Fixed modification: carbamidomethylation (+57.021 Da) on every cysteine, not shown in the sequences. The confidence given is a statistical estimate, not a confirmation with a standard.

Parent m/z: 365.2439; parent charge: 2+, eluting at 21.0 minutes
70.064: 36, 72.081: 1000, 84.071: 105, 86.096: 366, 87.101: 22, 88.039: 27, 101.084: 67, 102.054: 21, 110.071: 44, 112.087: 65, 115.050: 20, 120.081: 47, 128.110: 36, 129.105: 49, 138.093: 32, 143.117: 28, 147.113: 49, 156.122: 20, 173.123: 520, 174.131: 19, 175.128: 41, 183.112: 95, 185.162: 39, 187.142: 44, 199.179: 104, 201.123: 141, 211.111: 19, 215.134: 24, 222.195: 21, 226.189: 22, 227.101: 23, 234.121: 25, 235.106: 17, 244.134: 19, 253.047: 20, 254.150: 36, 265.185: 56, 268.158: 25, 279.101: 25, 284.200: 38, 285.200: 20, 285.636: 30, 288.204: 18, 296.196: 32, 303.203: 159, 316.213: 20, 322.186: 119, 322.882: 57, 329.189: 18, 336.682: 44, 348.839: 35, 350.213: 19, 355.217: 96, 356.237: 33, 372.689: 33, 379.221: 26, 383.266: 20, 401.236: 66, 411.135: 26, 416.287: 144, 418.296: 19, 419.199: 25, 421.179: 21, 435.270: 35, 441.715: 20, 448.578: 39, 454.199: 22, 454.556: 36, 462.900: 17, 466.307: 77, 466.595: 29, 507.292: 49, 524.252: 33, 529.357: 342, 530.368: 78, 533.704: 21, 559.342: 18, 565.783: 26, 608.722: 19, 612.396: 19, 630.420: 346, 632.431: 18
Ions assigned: 147.113 y1; 303.203 y3; 416.287 y4; 265.185 y5++; 630.420 y6; 201.123 b2; 183.112 b2-H2O; 296.196 b3-H2O; 466.307 b5-H2O; 356.237 prec-H2O++; 383.266 internal ILGV; 72.081 imm. V; 86.096 imm. L/I; 87.101 imm. L/I isotope
Proposed peptide: VTILGVK (95%)
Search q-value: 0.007
Source protein: Translational regulator CsrA (csrA, A0ABR6V0S3)
Position in protein: 20-26
Organism: Pseudomonas taiwanensis
Measured neutral mass: 728.473 Da
Order taken from the database: G5-V6

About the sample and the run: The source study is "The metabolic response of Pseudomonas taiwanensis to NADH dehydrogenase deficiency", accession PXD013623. Source species: Pseudomonas taiwanensis. Experimental condition: strain: VLB120; material: cells. The proteins had been digested by trypsin. Source instrument: 6550 iFunnel Q-TOF LC/MS.